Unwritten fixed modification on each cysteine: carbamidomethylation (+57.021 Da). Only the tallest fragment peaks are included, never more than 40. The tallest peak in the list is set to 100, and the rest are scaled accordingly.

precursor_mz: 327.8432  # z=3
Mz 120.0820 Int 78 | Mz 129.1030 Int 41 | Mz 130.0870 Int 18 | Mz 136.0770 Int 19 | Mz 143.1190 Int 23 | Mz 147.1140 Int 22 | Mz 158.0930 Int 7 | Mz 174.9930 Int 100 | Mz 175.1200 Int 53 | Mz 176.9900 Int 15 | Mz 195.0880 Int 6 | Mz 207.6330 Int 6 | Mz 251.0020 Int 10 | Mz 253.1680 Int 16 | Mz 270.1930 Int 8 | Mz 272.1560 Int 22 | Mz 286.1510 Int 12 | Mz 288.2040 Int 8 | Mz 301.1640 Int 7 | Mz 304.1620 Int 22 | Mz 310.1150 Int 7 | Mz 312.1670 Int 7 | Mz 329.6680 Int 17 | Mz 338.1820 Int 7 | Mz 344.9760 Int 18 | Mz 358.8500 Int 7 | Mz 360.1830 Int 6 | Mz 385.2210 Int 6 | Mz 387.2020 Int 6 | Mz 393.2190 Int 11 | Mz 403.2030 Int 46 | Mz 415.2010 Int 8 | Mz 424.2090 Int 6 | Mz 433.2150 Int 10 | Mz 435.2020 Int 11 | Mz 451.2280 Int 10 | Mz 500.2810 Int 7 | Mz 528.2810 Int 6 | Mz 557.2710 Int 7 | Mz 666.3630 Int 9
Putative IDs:
- KMSEIM(+15.99)VK, probability 0.90
Modified residues: oxidation on M6 | Mass error: +4.4 ppm | Explained intensity: 15% | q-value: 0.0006 | Order not shown by the fragments: K1-I5, M6-V7
Fragment ions:
| m/z | ion |
|---|---|
| 147.1140 | y(1) |
| 393.2190 | y(3) |
| 129.1030 | y(1)-H2O |
| 130.0870 | y(1)-NH3 |
| 286.1510 | b(5)-H2O++ |

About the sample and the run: Source species: Arabidopsis thaliana. Conditions of this sample: strain: Col-0; genotype: wild type; material: seedlings (cotyledons); treatment: lincomycin; time: 6 days after sowing; extract: soluble protein fraction. The digesting enzyme was trypsin. The peptides were measured on Q Exactive.